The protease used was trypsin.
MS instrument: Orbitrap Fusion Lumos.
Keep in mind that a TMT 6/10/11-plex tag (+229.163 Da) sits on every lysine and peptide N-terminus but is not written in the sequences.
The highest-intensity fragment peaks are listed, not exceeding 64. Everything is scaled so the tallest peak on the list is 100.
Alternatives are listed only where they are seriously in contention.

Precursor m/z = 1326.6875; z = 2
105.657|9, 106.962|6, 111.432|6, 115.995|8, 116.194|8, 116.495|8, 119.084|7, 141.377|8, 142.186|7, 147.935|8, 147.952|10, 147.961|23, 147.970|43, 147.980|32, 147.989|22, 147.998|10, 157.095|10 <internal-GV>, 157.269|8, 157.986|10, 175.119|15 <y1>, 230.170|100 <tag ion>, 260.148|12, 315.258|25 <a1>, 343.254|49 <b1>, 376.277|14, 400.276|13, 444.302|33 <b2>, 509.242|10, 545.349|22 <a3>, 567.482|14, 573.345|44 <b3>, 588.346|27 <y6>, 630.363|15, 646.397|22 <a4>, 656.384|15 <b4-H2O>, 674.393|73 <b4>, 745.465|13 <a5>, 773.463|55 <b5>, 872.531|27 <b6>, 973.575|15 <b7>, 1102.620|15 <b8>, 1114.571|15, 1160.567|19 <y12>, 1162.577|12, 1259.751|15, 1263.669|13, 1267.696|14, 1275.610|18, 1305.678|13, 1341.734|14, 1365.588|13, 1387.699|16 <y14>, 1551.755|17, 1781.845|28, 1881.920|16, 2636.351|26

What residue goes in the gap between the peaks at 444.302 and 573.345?
The gap comes to 129.043. The residue that fits is glutamate (E), residue mass 129.043.

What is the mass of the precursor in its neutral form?
Result 2651.360 Da; calc: (m/z − 1.00728) × 2.

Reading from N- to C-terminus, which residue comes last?
Arginine, written R.

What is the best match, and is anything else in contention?
1. LTETVVTEYLNSGNANEAVSGVR, 0.99

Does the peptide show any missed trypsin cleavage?
The peptide contains none.